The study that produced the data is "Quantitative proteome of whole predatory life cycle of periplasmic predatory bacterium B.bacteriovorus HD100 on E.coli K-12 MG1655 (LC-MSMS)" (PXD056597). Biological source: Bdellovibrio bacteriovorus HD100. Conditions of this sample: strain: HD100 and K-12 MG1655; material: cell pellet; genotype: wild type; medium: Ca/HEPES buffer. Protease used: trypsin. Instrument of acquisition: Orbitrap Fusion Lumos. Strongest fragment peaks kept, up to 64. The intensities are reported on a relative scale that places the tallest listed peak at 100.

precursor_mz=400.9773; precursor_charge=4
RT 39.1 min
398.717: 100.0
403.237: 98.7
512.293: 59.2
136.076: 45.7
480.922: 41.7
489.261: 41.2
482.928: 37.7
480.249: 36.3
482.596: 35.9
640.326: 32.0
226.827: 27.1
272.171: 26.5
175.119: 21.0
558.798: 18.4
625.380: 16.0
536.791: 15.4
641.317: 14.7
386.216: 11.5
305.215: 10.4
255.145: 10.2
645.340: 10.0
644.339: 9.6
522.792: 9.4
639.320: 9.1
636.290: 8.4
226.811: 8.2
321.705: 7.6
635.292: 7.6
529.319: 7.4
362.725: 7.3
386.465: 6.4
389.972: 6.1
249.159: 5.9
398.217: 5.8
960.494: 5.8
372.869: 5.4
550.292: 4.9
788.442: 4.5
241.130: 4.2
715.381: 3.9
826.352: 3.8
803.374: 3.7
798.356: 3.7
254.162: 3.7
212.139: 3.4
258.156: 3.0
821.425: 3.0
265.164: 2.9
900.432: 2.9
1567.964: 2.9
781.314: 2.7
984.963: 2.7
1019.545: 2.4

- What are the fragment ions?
  136.08 Imm-Y; 175.12 y1; 254.16 y2-H2O; 255.15 y2-NH3; 258.16 TR internal; 265.16 y4 2+; 272.17 y2; 305.22 intact tag; 321.71 y5 2+; 398.72 b4 2+; 403.24 y6 2+; 480.25 b5 2+; 489.26 y8 2+; 512.29 y4-NH3; 529.32 y4; 536.79 b6 2+; 558.80 y9-NH3 2+; 625.38 y5-NH3; 788.44 y6-NH3; 960.49 y8-NH3

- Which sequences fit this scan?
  {"(+304.21)-YRGDYLTRPR": "very high"}

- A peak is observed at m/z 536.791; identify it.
  The ion at m/z 536.791 is b6 2+, corresponding to the first 6 residues (YRGDYL), charge 2+.

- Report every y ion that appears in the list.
  y1, y2, y4, y5, y6 and y8.